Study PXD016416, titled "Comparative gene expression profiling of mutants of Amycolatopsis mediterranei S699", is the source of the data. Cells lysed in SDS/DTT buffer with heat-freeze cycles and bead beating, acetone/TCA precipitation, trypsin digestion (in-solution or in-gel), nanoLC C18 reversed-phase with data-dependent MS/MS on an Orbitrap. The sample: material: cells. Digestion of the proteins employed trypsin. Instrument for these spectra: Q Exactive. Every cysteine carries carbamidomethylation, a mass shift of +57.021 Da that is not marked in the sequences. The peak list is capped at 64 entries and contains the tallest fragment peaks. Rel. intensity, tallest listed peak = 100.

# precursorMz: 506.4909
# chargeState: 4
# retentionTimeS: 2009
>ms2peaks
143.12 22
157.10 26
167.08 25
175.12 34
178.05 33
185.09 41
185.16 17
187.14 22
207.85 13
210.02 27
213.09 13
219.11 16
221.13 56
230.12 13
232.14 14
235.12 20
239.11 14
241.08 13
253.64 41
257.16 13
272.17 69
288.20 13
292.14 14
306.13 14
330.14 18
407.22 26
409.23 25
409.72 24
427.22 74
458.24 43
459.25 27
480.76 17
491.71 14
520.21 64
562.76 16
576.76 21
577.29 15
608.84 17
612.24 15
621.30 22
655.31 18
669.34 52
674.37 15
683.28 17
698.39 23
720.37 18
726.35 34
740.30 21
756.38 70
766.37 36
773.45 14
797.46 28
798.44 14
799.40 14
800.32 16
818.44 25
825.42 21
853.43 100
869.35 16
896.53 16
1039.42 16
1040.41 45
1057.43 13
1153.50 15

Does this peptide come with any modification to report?
No, nothing to report.

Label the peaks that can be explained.
157.10: internal PS-CO | 167.08: internal PS-H2O | 175.12: y(1) | 185.09: internal PS | 230.12: a(2) | 235.12: internal PH | 241.08: b(2)-NH3 | 253.64: y(4)(2+) | 272.17: y(2) | 306.13: b(5)-H2O(2+) | 409.23: y(3) | 427.22: y(7)(2+) | 491.71: b(10)-H2O(2+) | 520.21: b(11)-H2O(2+) | 576.76: b(12)-H2O(2+) | 612.24: b(5)-NH3 | 669.34: y(5) | 683.28: b(6)-NH3 | 740.30: b(7)-NH3 | 756.38: y(6) | 766.37: y(15)(2+) | 853.43: y(7) | 869.35: b(8)-NH3 | 1039.42: b(11)-H2O | 1040.41: b(11)-NH3 | 1057.43: b(11) | 1153.50: b(12)-NH3

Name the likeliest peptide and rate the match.
QEFSHAGEGGGLPSYPHPR - confident